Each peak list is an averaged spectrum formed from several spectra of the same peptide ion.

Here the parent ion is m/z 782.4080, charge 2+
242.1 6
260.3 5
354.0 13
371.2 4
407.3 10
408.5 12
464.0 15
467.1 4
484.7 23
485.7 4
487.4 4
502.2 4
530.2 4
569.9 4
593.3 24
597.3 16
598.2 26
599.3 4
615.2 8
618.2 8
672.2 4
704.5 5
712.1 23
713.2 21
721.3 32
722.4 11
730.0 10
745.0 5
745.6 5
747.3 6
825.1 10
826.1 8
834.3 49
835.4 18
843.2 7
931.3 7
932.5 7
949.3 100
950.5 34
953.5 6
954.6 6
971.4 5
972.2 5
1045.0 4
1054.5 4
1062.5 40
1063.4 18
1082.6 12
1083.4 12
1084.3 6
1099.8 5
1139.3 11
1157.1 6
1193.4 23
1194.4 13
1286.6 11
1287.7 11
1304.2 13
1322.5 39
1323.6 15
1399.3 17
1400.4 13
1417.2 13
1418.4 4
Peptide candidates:
1. QLEMLDLQEGFIK: 99%
Modifications: none
Chemical formula: C70H114N16O22S
Theoretical neutral mass: 1562.8014 Da
Protein: 26S proteasome regulatory subunit 6B homolog (rpt3, O74894)
Order not shown by the fragments: Q1-L2, F11-K13
What each peak is: b3-17 at 354.0, b3 at 371.2, y3 at 407.3, y4 at 464.0, b4 at 502.2, y5 at 593.3, b5-18 or y10^2 at 597.3, b5-17 at 598.2, b5-17 M+1 at 599.3, b5 at 615.2, b6-18 at 712.1, y6 at 721.3, y6 M+1 at 722.4, b6 at 730.0, y7 at 834.3, y7 M+1 at 835.4, b7 at 843.2, y8-18 at 931.3, y8 at 949.3, b8-18 at 953.5, b8 at 971.4, y9 at 1062.5, y9 M+1 at 1063.4, b10-18 at 1139.3, y10 at 1193.4, y10 M+1 at 1194.4, b11-18 at 1286.6, b11-18 M+1 at 1287.7, y11 at 1322.5, y11 M+1 at 1323.6

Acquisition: Species sampled: Schizosaccharomyces pombe. Spectra were acquired by CID fragmentation. Low-resolution MS/MS; allow 0.5 m/z on fragment masses.